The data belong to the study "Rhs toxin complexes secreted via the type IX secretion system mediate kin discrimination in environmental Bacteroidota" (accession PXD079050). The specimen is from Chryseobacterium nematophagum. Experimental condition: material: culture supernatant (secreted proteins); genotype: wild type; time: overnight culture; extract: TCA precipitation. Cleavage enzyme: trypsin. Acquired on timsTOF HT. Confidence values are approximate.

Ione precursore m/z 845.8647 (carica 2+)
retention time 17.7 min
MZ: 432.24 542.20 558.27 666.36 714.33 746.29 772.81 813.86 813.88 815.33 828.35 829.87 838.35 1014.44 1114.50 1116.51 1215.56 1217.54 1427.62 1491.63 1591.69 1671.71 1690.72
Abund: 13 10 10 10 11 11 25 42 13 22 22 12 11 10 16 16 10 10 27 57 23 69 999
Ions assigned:
1114.50  y(9)
1215.56  y(10)
1491.63  y(12)
772.81  b(13)^2
813.86  parent-64^2
1690.72  parent
Proposed peptide: AQM[Oxidation]ETTTSDYDREK - 90%
Elemental formula: C67H107N19O30S; Matched intensity: 79%; Backbone bonds with an ion: 4 of 13; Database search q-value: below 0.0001; From protein: Chaperonin GroEL (groL, A0A3M7TK91); Residues: 351-364; Organism: Chryseobacterium nematophagum; Neutral mass: 1689.715 Da